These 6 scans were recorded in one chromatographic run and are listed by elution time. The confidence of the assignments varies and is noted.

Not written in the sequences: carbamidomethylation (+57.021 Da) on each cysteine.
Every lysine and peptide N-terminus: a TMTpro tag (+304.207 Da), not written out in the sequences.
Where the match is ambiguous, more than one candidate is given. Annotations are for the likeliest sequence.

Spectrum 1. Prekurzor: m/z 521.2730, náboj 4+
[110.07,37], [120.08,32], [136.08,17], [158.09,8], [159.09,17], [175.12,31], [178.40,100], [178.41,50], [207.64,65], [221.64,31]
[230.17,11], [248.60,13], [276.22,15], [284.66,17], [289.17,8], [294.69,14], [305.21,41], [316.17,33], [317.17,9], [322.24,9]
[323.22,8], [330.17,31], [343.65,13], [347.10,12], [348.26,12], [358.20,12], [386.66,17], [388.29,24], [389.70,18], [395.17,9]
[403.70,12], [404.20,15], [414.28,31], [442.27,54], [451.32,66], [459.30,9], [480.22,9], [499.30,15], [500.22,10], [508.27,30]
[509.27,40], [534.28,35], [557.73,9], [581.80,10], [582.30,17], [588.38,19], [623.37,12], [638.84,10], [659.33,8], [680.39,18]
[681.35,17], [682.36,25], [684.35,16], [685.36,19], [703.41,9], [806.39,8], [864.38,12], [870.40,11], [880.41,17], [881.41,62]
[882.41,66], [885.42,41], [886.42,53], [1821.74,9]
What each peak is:
ion	m/z
y1	451.32
y2	588.38
y2 2+	294.69
y3	703.41
y7 2+	581.80
b1	442.27
b1 2+	221.64
b2	499.30
b3	659.33
b3 2+	330.17
b4	806.39
b4 2+	403.70
a1	414.28
CGE internal	347.10
immonium H	110.07
immonium F	120.08
whole tag	305.21
b4 2+ iso1	404.20
y7 2+ iso1	582.30
Top hit: HGCFICGELDHK with an M+1 precursor
Confidence: 99%

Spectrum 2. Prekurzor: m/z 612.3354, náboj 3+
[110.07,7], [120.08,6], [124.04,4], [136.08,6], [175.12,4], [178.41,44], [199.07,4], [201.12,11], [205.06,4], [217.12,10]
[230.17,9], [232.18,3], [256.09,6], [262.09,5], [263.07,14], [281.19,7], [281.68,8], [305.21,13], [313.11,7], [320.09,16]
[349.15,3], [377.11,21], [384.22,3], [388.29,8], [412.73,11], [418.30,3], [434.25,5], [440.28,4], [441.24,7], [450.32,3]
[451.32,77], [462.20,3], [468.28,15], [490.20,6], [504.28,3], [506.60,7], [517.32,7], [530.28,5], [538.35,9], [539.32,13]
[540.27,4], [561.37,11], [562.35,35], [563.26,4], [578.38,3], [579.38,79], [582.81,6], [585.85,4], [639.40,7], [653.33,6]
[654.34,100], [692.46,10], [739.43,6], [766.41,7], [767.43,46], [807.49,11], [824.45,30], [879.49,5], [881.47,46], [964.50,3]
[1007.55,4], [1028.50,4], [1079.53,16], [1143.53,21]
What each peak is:
ion	m/z
y1	451.32
y2	579.38
y3	692.46
y4	807.49
b1	468.28
b2	539.32
b3	654.34
b4	767.43
b5	824.45
b6	881.47
b7	1028.50
b8	1143.53
y2-H2O	561.37
y2-NH3	562.35
y2-NH3 2+	281.68
y8-NH3 2+	582.81
b7-CH4SO	964.50
b8-CH4SO	1079.53
a1	440.28
a4	739.43
GM(+15.99) internal	205.06
GGM(+15.99) internal	262.09
M(+15.99)D internal	263.07
GM(+15.99)D internal	320.09
GGM(+15.99)D internal	377.11
immonium Y	136.08
whole tag	305.21
Top hit: YADIGGM(+15.99)DIQK
Confidence: 99%

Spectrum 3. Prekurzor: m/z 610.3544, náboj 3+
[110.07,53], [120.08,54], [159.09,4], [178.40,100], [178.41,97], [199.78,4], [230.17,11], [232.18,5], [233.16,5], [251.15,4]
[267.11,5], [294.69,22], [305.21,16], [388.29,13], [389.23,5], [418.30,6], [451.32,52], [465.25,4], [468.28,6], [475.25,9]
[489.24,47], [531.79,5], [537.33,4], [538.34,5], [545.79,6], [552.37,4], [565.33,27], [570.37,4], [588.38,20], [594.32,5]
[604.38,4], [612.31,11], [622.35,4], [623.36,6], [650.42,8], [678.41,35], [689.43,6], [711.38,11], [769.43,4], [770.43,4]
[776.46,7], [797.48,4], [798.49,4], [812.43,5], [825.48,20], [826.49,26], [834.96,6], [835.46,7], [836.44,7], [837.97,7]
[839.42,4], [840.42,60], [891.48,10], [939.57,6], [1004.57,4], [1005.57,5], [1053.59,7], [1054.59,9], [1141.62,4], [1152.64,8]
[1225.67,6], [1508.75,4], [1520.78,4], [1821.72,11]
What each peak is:
ion	m/z
y1	451.32
y2	588.38
y2 2+	294.69
y3	689.43
y4	776.46
y5	891.48
y6	1004.57
b2	565.33
b3	678.41
b4	825.48
b6	1053.59
y2-H2O	570.37
a2	537.33
a3	650.42
a4	797.48
immonium H	110.07
immonium F	120.08
whole tag	305.21
Top hit: PYLFLDSTHK
Confidence: 99%

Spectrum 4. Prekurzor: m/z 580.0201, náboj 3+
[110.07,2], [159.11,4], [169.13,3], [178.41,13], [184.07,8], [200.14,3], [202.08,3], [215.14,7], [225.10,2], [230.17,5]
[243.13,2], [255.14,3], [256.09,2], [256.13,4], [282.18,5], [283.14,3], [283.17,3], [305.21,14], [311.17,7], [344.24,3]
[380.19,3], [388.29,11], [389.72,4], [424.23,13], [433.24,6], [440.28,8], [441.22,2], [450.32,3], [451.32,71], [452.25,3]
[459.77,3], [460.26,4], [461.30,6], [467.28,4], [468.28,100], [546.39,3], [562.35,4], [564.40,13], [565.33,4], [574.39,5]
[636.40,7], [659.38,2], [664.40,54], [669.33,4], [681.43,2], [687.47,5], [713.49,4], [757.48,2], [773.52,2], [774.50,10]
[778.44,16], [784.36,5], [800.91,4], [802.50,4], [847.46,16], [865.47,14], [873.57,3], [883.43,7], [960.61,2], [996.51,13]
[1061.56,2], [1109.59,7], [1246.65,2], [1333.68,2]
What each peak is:
ion	m/z
y1	451.32
y2	564.40
y4	774.50
y5	873.57
y6	960.61
b1	468.28
b2	565.33
b3	664.40
b4	778.44
b5	865.47
b7	1061.56
y2-H2O	546.39
y4-NH3	757.48
b5-H2O	847.46
a1	440.28
a3	636.40
NS-H2O internal	184.07
NS internal	202.08
PVN internal	311.17
whole tag	305.21
Top hit: YPVNSVN(-17.03)ILK
Confidence: 75%

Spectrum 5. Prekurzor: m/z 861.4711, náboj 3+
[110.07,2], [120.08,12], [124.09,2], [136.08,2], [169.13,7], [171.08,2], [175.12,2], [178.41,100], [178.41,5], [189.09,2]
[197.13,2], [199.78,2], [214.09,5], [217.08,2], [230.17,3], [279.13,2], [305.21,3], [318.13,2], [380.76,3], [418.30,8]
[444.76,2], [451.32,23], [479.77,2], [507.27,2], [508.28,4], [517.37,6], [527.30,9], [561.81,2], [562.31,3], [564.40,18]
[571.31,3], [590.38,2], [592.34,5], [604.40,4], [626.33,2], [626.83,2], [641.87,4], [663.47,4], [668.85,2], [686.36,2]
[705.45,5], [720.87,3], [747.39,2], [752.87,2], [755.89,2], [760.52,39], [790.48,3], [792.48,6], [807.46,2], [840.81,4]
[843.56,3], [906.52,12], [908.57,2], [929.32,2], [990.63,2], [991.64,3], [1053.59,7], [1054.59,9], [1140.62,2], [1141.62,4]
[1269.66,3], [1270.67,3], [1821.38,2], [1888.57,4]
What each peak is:
ion	m/z
y1	451.32
y2	564.40
y3	663.47
y4	760.52
y4 2+	380.76
b1	418.30
b2	517.37
b3	604.40
b4	705.45
b5	792.48
b6	906.52
b7	1053.59
b8	1140.62
b9	1269.66
y5-CH4SO	843.56
y6-CH4SO	990.63
SET internal	318.13
immonium F	120.08
whole tag	305.21
b7 iso1	1054.59
b9 iso1	1270.67
Top hit: IVSTSNFSETSAFM(+15.99)PVLK
Confidence: 99%

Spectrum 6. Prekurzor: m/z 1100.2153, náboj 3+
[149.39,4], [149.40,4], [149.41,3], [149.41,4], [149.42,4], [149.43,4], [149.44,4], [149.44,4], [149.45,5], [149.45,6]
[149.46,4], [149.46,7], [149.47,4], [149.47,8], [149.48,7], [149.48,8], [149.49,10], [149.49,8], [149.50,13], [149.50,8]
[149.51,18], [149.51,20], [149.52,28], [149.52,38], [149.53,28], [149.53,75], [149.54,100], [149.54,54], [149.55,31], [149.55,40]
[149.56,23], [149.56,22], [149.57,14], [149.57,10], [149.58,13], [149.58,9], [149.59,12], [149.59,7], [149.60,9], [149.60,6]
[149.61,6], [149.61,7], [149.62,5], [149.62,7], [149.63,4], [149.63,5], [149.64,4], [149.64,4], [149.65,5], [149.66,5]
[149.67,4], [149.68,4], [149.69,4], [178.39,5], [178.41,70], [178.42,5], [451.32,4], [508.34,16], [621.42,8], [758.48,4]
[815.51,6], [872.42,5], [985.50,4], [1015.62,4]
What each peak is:
ion	m/z
y1	451.32
y2	508.34
y3	621.42
y4	758.48
y5	815.51
y7	1015.62
b5	872.42
b6	985.50
Top hit: M(+15.99)SFGEIEEDAYQEDLGFSLGHLGK with an M+2 precursor
Confidence: 90%

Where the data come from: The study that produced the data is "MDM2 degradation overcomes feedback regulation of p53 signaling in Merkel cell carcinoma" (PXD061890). The sample material stems from Homo sapiens. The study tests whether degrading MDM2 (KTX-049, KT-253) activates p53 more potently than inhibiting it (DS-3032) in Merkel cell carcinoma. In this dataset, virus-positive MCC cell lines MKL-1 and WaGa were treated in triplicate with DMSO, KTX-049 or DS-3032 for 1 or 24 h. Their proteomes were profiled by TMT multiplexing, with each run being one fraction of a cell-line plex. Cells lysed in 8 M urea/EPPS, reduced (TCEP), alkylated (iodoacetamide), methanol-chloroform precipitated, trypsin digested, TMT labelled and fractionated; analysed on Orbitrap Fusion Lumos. Proteins were digested with trypsin. The peptide ions were fragmented by HCD; the mass spectrometer was Orbitrap Fusion Lumos.